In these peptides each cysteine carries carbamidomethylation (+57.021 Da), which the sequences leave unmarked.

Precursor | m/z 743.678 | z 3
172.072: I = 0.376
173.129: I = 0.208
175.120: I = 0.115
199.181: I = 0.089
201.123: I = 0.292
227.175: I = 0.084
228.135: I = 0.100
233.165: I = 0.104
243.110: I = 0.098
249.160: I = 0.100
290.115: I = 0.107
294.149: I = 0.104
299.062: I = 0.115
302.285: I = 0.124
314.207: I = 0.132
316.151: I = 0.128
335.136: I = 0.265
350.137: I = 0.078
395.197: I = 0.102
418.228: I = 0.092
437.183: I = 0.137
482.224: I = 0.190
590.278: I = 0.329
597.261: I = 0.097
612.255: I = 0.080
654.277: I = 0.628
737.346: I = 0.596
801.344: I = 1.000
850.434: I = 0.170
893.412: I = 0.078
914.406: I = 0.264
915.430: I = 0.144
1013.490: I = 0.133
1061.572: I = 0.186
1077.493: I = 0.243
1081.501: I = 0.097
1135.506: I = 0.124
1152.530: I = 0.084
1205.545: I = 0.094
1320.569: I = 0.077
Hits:
- GNYFSDLLNGAYIFGDSTM[+15.9949]K: 0.99
PTMs: oxidation on M19
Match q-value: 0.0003
Taxon: Ectocarpus siliculosus
Neutral mass: 2228.012 Da
Ion assignments: y7 (801.344) | y6 (654.277) | y7-CH4SO (737.346) | b2 (172.072) | y6-CH4SO (590.278) | b3 (335.136) | y9 (1077.493) | y4 (482.224) | y8-CH4SO (850.434) | y9-CH4SO (1013.490) | internal-SDL (316.151) | b11-NH3 (1135.506) | y2 (294.149) | y3 (395.197) | internal-LN (228.135) | internal-NGA (243.110) | y5 (597.261) | b10 (1081.501) | y11 (1205.545) | y4-CH4SO (418.228) | internal-LL-CO (199.181) | internal-LL (227.175) | b11 (1152.530) | b8-NH3 (893.412) | internal-FSD (350.137)

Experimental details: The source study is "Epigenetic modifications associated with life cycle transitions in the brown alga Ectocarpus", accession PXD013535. Material from Ectocarpus siliculosus was analysed. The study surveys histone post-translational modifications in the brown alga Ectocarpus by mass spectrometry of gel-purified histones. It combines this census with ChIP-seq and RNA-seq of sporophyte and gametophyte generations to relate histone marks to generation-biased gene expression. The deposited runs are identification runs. Sample conditions: strain: Ec32; material: histones from isolated nuclei; extract: acid-extracted histones, SDS-PAGE gel band, protease digest. The sample was digested using trypsin. The peptide ions were fragmented by HCD; the mass spectrometer was Q Exactive HF-X.